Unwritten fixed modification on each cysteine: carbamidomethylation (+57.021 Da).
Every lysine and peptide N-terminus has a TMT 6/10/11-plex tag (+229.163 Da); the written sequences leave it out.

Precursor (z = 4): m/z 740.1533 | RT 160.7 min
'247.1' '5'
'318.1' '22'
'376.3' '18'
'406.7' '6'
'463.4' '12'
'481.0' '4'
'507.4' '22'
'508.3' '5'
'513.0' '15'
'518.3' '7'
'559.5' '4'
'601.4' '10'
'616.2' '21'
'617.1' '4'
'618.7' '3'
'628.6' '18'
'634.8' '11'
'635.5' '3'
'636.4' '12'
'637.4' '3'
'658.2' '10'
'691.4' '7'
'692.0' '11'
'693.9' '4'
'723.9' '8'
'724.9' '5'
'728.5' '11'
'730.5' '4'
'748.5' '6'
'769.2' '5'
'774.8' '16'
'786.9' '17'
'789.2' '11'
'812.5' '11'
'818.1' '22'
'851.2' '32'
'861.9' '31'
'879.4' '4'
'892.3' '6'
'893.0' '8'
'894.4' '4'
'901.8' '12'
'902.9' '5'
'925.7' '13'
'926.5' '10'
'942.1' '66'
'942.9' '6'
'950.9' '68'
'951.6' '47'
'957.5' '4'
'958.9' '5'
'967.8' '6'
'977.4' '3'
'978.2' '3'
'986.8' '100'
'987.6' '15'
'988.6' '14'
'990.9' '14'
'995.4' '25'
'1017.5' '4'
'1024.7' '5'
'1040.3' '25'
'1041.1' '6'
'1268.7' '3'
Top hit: VNINAALVEDIINLEEVNEEMK
Reliability: 0.90
Mods: only the fixed ones
Molecular formula: C123[13C]8H219N29[15N]2O43S
Error: +0.3 ppm
Matched intensity: 24%
Species: Homo sapiens
Neutral mass: 2956.584 Da
Order taken from the database: V1-A6, E9-D10, I12-L14, N18-E19
Peak identities:
861.9 → b14 2+
1040.3 → b17 2+
507.4 → y2
376.3 → y1
513.0 → b8 2+
990.9 → b16 2+
925.7 → b7
636.4 → y3
463.4 → b7 2+
789.2 → y11 2+
812.5 → b6
691.4 → b11 2+
967.8 → y14 2+
508.3 → y2 M+1
1024.7 → b8
879.4 → y5
1268.7 → b10
637.4 → y3 M+1

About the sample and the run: Organism: Homo sapiens. Sample details: fraction: 2. The sample was digested using trypsin. The instrument was Orbitrap Fusion Lumos, and the fragmentation method was CID. MS2 resolution: low (0.5 m/z tolerance).